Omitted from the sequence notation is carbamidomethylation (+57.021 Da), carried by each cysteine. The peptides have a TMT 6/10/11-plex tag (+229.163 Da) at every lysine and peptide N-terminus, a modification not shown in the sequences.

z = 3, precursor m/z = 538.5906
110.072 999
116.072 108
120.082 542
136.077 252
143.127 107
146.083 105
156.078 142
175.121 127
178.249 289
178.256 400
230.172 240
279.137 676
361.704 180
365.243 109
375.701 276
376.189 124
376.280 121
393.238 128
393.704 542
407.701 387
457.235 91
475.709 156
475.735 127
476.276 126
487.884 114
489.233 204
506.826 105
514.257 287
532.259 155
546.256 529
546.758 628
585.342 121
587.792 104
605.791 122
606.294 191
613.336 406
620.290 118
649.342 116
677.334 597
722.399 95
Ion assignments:
279.137,y2 +PY
376.189,y3 +P
393.238,b1 +Y
677.334,b3 +M(+15.99)H
407.701,b4++ +H
489.233,b5++ +Y
546.256,b6++ +N
476.276,b2-CH4SO
613.336,b3-CH4SO
365.243,a1
649.342,a3
110.072,Imm-H
120.082,Imm-F
136.077,Imm-Y
230.172,tag ion
546.758,b6++ iso1
Likeliest peptide: YM(+15.99)HHYNFPPY (confidence 0.80) / YMH(+15.99)HYNFPPY (confidence 0.15)
Localization is not certain.
Species: Desulfitobacterium hafniense
Neutral mass: 1612.750 Da

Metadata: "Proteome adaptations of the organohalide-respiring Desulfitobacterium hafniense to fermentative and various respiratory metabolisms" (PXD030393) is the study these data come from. In terms of species, the sample is from Desulfitobacterium hafniense DCB-2. Sample details: strain: DCB-2; material: cells; extract: OFF-Gel peptide fraction; fraction: 10. The enzyme used for digestion was trypsin. These are HCD spectra acquired on Orbitrap Fusion Lumos.